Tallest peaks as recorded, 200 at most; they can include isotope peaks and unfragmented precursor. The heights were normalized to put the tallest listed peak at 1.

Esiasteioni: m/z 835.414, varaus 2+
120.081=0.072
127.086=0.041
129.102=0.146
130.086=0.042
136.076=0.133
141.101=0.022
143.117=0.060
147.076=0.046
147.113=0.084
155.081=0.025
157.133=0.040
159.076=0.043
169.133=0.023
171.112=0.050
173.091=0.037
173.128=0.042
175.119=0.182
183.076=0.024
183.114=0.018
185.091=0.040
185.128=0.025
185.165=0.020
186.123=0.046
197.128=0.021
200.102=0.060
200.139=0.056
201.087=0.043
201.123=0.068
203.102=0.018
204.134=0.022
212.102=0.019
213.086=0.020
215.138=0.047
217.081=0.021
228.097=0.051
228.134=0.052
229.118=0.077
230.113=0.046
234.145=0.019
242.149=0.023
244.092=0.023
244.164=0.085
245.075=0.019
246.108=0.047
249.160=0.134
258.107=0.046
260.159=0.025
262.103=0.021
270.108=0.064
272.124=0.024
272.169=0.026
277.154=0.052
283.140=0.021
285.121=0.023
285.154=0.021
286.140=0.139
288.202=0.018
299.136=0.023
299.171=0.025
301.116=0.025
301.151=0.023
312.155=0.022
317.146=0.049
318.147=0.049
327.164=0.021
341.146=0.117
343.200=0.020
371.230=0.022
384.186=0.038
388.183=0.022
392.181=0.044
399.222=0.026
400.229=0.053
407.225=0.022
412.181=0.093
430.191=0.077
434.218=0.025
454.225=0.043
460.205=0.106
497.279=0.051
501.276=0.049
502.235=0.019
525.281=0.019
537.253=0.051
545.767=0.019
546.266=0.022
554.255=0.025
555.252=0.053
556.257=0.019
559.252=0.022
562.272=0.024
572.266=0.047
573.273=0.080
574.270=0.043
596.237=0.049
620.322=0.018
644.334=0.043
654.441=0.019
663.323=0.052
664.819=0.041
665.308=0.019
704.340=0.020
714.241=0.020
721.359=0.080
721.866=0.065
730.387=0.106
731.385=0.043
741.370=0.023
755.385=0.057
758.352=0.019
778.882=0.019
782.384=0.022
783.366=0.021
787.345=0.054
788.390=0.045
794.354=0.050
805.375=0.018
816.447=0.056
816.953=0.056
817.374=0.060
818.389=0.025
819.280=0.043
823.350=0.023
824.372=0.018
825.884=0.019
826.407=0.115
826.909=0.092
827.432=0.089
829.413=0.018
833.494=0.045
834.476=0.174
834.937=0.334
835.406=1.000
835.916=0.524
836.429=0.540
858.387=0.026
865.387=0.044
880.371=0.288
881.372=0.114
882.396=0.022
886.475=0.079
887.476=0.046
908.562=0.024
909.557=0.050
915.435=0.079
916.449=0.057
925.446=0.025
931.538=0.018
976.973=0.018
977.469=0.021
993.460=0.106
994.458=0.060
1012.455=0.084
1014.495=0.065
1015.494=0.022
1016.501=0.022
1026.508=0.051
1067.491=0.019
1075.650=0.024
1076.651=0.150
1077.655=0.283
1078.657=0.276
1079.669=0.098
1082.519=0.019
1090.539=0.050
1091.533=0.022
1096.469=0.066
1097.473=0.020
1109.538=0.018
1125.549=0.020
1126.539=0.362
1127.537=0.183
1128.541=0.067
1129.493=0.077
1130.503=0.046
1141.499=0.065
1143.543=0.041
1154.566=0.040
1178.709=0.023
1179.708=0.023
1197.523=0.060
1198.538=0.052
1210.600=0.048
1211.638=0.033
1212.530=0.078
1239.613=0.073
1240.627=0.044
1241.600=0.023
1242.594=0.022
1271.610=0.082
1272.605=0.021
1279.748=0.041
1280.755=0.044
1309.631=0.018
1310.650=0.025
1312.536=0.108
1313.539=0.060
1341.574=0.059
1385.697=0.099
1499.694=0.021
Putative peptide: LDLSSGATHTWSAAPR
Est. probability: 90%
Also possible: none found
Mods: none
Molecular formula: C72H112N22O24
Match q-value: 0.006
Stretches of unproven order: L1-D2, G6-A7, T8-W11, S12-A14
Fragment ions: y1 175.119, prec-H2O²⁺ 826.407, prec-H2O²⁺ isotope 826.909, y14²⁺ 721.359, b2 229.118, a2 201.123, y14²⁺ isotope 721.866, y9 1026.508, y5 501.276, y8-H2O²⁺ 454.225, y13²⁺ 664.819, y11 1154.566, y2 272.169, y12 1241.600, y12 isotope 1242.594

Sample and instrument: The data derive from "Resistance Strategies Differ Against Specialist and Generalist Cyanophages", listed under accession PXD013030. Sample conditions: organism: Synechococcus; treatment: cyanophage infection. The proteins were cleaved with trypsin. MS instrument: Q Exactive | fragmentation: HCD.